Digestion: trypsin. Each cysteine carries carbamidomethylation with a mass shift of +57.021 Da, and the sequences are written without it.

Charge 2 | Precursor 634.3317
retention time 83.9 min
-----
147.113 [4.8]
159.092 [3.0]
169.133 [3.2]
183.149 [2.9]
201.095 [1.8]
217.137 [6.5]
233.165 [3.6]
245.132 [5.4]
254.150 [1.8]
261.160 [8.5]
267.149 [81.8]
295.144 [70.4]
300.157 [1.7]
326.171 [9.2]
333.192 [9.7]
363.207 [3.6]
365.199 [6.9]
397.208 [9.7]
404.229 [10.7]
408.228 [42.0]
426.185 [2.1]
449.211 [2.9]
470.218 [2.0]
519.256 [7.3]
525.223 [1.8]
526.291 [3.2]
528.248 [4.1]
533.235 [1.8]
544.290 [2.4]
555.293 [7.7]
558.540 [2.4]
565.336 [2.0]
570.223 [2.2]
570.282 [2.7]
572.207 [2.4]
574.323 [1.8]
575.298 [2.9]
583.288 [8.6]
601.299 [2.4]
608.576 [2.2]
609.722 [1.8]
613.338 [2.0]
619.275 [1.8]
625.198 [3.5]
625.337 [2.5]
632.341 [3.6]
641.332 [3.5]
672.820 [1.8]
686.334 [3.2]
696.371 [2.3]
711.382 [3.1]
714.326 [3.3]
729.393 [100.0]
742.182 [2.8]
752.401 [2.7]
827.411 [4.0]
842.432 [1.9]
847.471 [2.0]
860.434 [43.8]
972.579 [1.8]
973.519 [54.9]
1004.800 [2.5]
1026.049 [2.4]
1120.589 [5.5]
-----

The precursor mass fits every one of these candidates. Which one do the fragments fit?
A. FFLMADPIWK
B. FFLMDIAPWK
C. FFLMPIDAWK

Select C (FFLMPIDAWK).

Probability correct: 99%
Annotated peaks: y1 (147.113) | y2 (333.192) | y3 (404.229) | y4 (519.256) | y5 (632.341) | y6 (729.393) | y6++ (365.199) | y7 (860.434) | y8 (973.519) | y9 (1120.589) | b2 (295.144) | b3 (408.228) | y6-H2O (711.382) | a2 (267.149) | internal LM-CO (217.137) | internal FL-CO (233.165) | internal LM (245.132) | internal FL (261.160) | internal IDA (300.157) | internal PID (326.171) | internal PIDA (397.208) | internal PIDAW (583.288) | immonium W (159.092)